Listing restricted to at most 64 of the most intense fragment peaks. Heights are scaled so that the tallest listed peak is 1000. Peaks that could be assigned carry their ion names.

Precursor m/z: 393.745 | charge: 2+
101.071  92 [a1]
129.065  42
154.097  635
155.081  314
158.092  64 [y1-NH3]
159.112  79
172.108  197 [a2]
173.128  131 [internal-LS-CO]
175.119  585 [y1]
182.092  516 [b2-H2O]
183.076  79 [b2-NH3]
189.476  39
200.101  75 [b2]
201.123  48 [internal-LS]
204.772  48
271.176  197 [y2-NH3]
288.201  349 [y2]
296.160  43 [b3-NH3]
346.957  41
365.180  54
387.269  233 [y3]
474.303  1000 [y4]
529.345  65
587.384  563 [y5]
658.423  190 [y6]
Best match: QALSVLR
Conf.: 0.99
Matched intensity: 77%
Cleavages seen: 6 of 6

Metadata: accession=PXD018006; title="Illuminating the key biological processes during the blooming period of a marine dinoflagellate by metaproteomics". The sample analysed here came from Prorocentrum donghaiense. Sample conditions: material: cells (field phytoplankton); setting: coastal sea, dinoflagellate bloom area; extract: tryptic peptides, high-pH reversed-phase fraction. Enzyme: trypsin. MS2 spectra: HCD, acquired on Q Exactive HF.